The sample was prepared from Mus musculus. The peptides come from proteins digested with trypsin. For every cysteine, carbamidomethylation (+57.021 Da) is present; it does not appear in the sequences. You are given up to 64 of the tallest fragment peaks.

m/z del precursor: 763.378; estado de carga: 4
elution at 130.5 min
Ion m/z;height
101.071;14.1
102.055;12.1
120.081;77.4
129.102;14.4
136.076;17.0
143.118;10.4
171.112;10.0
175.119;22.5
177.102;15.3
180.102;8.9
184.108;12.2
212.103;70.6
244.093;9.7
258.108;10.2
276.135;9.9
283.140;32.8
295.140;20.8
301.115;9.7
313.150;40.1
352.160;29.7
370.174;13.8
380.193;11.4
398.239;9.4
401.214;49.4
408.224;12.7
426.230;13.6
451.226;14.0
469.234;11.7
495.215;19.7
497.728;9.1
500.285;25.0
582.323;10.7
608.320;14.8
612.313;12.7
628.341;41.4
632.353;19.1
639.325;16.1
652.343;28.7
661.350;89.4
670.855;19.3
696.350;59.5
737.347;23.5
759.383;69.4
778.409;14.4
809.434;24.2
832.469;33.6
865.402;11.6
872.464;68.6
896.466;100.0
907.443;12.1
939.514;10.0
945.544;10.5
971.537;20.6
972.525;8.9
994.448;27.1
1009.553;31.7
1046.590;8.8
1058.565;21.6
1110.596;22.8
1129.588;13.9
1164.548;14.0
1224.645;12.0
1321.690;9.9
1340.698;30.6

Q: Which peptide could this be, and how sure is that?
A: VAPPNADLEQEFQDGVPNASVIMQVPER
Conf.: firm

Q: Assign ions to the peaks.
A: y1 = 175.119, y3 = 401.214, y4 = 500.285, y5 = 628.341, y6 = 759.383, y6²⁺ = 380.193, y7 = 872.464, y8 = 971.537, y9 = 1058.565, y12 = 1340.698, y12²⁺ = 670.855, b2 = 171.112, b8 = 778.409, b9 = 907.443, b11 = 1164.548, a2 = 143.118, int PNA = 283.140, int NAD = 301.115, int PNAS = 370.174, int PNASVI = 582.323, immonium Q = 101.071, immonium E = 102.055, immonium F = 120.081

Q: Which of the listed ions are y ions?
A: y1, y3, y4, y5, y6, y7, y8, y9 and y12.